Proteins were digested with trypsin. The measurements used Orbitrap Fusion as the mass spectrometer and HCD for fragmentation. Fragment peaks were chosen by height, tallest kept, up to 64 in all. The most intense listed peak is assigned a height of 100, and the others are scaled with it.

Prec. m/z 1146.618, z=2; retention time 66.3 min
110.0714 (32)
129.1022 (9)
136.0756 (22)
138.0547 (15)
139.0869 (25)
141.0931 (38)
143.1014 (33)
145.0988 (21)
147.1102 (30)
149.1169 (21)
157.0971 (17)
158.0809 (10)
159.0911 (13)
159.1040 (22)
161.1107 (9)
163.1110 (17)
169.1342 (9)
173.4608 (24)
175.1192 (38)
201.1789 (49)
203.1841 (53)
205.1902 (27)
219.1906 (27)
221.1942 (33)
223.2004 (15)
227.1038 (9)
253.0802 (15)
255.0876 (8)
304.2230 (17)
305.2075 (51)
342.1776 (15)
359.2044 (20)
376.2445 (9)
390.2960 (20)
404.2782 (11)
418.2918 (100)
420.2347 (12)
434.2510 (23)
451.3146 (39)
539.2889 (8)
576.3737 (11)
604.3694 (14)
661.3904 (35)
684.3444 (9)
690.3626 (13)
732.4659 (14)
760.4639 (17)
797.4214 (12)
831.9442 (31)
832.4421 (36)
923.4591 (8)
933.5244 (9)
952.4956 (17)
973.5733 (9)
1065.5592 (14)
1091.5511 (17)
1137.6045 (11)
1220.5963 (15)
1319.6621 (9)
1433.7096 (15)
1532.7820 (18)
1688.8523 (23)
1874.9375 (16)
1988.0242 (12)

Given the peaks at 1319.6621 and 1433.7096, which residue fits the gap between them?
A difference of 114.0475 is observed; it matches asparagine (N), residue mass 114.0429.

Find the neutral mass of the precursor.
From (m/z − 1.00728) × 2 we get 2291.221 Da.

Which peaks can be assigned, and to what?
  175.12 y1 +R
  359.20 y3 +PS
  690.36 y6 +SLM
  1091.55 y10
  1220.60 y11 +E
  1319.66 y12 +V
  1433.71 y13 +N
  1532.78 y14 +V
  1688.85 y16 +GV
  1874.94 y17 +W
  418.29 b1 +[+304.2054]-L
  604.37 b2 +W
  661.39 b3 +G
  760.46 b4 +V
  973.57 b6 +VN
  342.18 y3-NH3
  390.30 a1
  576.37 a2
  732.47 a4
  1137.60 prec-H2O²⁺
  159.09 imm(W)

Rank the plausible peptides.
[+304.2054]-LWGVVNVEQSSVSLMPSR (prob. 0.99)

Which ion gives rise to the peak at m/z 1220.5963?
Peak m/z 1220.5963 -> y11: the last 11 residues (EQSSVSLMPSR), charge 1+.